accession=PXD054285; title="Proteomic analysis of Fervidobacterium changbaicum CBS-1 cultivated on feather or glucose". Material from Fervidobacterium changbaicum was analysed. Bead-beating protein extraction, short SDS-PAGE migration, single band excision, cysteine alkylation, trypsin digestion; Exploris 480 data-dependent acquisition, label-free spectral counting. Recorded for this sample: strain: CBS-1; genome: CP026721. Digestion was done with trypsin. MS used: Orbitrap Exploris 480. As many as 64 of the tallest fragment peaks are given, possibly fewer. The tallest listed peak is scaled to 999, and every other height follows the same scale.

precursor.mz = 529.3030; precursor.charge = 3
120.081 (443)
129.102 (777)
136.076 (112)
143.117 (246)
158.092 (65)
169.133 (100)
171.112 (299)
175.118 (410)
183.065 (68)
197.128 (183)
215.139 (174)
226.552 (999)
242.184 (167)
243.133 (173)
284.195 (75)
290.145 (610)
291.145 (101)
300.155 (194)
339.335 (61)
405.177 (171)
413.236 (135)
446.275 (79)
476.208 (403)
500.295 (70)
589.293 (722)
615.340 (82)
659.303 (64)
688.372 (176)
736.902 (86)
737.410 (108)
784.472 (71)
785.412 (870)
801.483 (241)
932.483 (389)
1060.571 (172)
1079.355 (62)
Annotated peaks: 175.118 [y1+ +R]; 290.145 [y2+ +D]; 405.177 [y3+ +D]; 476.208 [y4+ +A]; 589.293 [y5+ +I]; 688.372 [y6+ +V]; 785.412 [y7+ +P]; 932.483 [y8+ +F]; 1060.571 [y9+ +K]; 736.902 [y13++]; 171.112 [b2+ +LG]; 284.195 [b3+ +I]; 413.236 [b4+ +E]; 801.483 [b7+ +IKF]; 158.092 [y1-NH3+]; 143.117 [a2+]; 169.133 [PV-CO internal]; 197.128 [PV internal]; 215.139 [IE-CO internal]; 242.184 [IK internal]; 243.133 [IE internal]; 300.155 [GIE internal]; 120.081 [imm. F]; 737.410 [y13++ M+1]
First choice: LGIEIKFPVIADDR
Assignment confidence: 99%
Formula: C73H120N18O21
Calculated monoisotopic mass: 1584.8875 Da
Intensity explained: 72%
Backbone bonds with an ion: 13 of 13
Protein match: Peroxiredoxin (CBS1_06530, A0AAE5XBZ0)
Taxon: Fervidobacterium changbaicum
Precursor neutral mass: 1584.887 Da